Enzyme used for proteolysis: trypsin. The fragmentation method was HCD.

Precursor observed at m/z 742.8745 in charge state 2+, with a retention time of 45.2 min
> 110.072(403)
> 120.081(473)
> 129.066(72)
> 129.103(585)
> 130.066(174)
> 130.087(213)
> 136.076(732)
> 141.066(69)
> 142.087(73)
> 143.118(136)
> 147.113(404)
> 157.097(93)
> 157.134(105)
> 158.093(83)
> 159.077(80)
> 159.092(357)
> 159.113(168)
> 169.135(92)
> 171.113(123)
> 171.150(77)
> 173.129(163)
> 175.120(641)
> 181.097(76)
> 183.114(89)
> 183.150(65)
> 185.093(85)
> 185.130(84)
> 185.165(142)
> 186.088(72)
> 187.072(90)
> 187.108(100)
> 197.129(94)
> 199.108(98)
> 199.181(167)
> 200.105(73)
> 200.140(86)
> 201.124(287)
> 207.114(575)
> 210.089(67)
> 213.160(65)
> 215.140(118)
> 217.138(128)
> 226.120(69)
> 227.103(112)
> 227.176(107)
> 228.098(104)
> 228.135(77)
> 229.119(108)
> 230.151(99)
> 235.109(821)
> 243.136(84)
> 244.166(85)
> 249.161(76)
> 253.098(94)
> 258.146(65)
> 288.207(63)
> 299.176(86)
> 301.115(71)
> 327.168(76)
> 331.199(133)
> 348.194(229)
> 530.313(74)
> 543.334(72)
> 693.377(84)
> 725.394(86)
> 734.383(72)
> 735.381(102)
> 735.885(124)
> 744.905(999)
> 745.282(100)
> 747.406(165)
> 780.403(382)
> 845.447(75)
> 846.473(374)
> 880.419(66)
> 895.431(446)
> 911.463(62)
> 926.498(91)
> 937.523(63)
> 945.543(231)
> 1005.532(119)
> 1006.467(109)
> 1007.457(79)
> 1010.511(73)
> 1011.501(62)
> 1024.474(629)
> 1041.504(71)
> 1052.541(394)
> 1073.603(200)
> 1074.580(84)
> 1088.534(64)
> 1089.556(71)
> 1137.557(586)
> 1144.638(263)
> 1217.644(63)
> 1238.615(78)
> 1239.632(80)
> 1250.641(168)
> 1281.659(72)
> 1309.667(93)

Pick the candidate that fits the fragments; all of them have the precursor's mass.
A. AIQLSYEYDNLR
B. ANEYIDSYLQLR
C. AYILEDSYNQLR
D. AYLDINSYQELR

Option C.

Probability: 99%
Fragment annotation:
- 235.11: b2
- 136.08: imm. Y
- 175.12: y1
- 1024.47: y8
- 1137.56: y9
- 207.11: a2
- 895.43: y7
- 780.40: y6
- 348.19: b3
- 1250.64: y10
- 1006.47: y8-H2O
- 693.38: y5
- 158.09: y1-NH3
- 1007.46: y8-NH3
- 530.31: y4
- 288.21: y2